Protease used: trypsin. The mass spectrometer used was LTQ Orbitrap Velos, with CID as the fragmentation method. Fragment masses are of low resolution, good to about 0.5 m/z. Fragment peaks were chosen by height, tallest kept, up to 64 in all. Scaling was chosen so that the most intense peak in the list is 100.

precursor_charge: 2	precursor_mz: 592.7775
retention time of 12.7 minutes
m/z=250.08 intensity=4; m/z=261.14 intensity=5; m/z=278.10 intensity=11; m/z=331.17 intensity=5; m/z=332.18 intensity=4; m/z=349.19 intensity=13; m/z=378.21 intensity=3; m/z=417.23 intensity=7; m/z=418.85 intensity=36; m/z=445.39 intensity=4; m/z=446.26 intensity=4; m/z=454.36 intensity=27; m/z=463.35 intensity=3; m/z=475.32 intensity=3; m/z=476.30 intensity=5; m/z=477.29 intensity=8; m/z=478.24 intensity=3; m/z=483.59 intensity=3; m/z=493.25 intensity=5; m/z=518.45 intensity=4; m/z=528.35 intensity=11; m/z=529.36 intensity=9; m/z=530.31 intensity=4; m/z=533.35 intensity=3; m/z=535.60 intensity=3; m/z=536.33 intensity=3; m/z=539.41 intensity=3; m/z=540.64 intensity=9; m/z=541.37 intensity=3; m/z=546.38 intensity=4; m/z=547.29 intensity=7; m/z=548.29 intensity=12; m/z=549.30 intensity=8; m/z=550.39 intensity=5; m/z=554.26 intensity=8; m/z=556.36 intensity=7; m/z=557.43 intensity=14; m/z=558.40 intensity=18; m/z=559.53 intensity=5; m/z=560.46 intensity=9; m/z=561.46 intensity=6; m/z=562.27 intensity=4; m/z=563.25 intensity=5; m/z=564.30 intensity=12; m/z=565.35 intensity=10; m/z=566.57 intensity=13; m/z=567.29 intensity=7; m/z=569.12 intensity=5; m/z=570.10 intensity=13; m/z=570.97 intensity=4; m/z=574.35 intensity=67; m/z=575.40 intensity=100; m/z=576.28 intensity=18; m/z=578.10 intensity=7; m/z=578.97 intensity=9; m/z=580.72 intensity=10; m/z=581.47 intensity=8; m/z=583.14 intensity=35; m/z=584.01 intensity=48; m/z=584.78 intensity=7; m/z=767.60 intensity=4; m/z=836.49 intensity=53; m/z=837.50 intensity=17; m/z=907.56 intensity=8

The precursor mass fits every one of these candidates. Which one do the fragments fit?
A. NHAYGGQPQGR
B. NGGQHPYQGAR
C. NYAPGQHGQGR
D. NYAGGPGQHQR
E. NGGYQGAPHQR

C, sequence NYAPGQHGQGR.

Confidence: 90%
Fragment annotation:
  250.08 a2
  261.14 b2-NH3
  278.10 b2
  331.17 b3-H2O
  349.19 b3
  417.23 y4
  418.85 y8++
  454.36 y9++
  475.32 a5
  477.29 b9++
  554.26 y5
  584.01 precursor-H2O++
  836.49 y8
  837.50 y8 isotope
  907.56 y9